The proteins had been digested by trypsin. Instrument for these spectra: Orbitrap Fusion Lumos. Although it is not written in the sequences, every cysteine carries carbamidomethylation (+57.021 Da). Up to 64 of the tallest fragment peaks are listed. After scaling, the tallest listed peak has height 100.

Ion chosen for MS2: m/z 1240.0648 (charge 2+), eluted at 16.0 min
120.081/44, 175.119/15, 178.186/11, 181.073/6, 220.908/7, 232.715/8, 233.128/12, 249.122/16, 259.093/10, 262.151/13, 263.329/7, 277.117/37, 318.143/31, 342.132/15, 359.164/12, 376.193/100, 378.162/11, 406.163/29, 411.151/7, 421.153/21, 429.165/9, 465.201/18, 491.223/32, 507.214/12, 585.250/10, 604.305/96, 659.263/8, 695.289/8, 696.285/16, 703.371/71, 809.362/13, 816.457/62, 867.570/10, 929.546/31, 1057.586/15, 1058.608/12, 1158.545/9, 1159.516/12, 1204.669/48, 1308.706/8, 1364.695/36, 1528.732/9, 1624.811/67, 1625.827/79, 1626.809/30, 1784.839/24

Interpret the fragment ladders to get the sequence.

Precursor m/z = 1240.0648, charge = 2+, neutral mass = 2478.115 Da.

y ladder as read from the C-terminus, with water plus a proton (19.018) as the base:
y1 175.119: +156.101 = R
y2 262.151: +87.032 = S
y3 376.193: +114.042 = N
y4 491.223: +115.030 = D
y5 604.305: +113.082 = L/I
y6 703.371: +99.066 = V
y7 816.457: +113.086 = L/I
y8 929.546: +113.089 = L/I
y9 1057.586: +128.040 = Q
y10 1204.669: +147.083 = F
y11 1364.695: +160.026 = C(+57.02)
y13 1624.811: +260.116 = a gap that may be L/I + M(+15.99), or P + Y (this step gives no order)
y14 1784.839: +160.028 = C(+57.02)
Step from the final y ion to the whole peptide (MH+): 694.28 = a gap (residues unknown)

Take a proton (1.007) as the start and read the b series from the N-terminus:
b(n) 465.201: +464.194 = a gap (residues unknown)
b(n) 695.289: +230.088 = a gap that may be E + T (this step gives no order)

Partial sequence: {464.194}{230.088}C{260.116}CFQLLVLDNSR. Each L may be isoleucine.

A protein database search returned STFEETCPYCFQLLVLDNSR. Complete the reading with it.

The gap of 464.194 is STFE, calculated 464.191.
The gap of 230.088 is ET, calculated 230.090.
The gap of 260.116 is PY, calculated 260.116.
Calculated mass 2478.120 Da; observed 2478.115 Da.

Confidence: high
Labelled peaks: 120.081 = immonium F, 175.119 = y1, 249.122 = int TF, 259.093 = int EE, 262.151 = y2, 277.117 = int FE, 318.143 = b3-H2O, 359.164 = y3-NH3, 376.193 = y3, 406.163 = int FEE, 421.153 = int CPY, 465.201 = b4, 491.223 = y4, 604.305 = y5, 695.289 = b6, 696.285 = int PYCFQ, 703.371 = y6, 809.362 = int PYCFQL, 816.457 = y7, 929.546 = y8, 1057.586 = y9, 1204.669 = y10, 1364.695 = y11, 1624.811 = y13, 1625.827 = y13 isotope, 1784.839 = y14